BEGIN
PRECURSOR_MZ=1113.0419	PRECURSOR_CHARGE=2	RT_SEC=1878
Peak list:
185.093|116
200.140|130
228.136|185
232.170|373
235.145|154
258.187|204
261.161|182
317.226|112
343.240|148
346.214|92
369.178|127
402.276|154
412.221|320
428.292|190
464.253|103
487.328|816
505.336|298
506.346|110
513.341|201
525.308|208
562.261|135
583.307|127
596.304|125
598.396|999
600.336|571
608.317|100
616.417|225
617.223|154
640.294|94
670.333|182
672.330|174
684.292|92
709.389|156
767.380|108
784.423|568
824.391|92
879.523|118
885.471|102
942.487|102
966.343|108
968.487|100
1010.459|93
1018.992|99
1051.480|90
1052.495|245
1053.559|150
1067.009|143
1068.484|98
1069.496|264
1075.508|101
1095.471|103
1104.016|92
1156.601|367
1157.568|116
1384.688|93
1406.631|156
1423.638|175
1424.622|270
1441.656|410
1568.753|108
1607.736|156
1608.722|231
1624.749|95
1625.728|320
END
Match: QEKPSSPSPMPSSTPSPSLNLG - 90%
Calculated monoisotopic mass: 2224.0682 Da | Error: +0.5 ppm | Explained intensity: 50% | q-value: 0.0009 | Protein match: Caveolae-associated protein 2 (CAVIN2, O95810) | Location: 20-41 | Protein's organism: Homo sapiens
Peak identities:
185.09: internal PS
200.14: internal LN-CO
228.14: internal LN
369.18: b3-NH3
412.22: internal PSLN
525.31: internal PSLNL
583.31: y6-NH3
596.30: internal PSPSLN
600.34: y6
640.29: b6-NH3
670.33: y7-NH3
767.38: y8-NH3
784.42: y8
824.39: b8-NH3
885.47: y9
1010.46: b20-NH3^2+
1018.99: b20^2+
1051.48: b10-H2O
1052.50: b10-NH3
1067.01: b21-NH3^2+
1069.50: b10
1075.51: b21^2+
1104.02: precursor-H2O^2+
1156.60: y12
1384.69: y14
1423.64: b14-H2O
1424.62: b14-NH3
1441.66: b14
1568.75: y16
1607.74: b16-H2O
1608.72: b16-NH3
1625.73: b16

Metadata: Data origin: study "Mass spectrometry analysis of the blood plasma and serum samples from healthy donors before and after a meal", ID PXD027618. The sample was sourced from Homo sapiens. Healthy donors gave serum before a meal and 3, 5, 7 and 9 h after a meal to follow how microbiota-derived (non-human) peptides in the bloodstream change over time after food intake. Serum peptidomes were searched against a combined human and human-microbiota protein database. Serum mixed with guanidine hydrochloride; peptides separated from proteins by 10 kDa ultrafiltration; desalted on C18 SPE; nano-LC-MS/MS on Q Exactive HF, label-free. The sample: material: blood serum; clinical group: healthy; extract: endogenous peptides (below 10 kDa ultrafiltrate, C18 desalted). Undigested sample; no protease applied. The measurements were made on Q Exactive HF.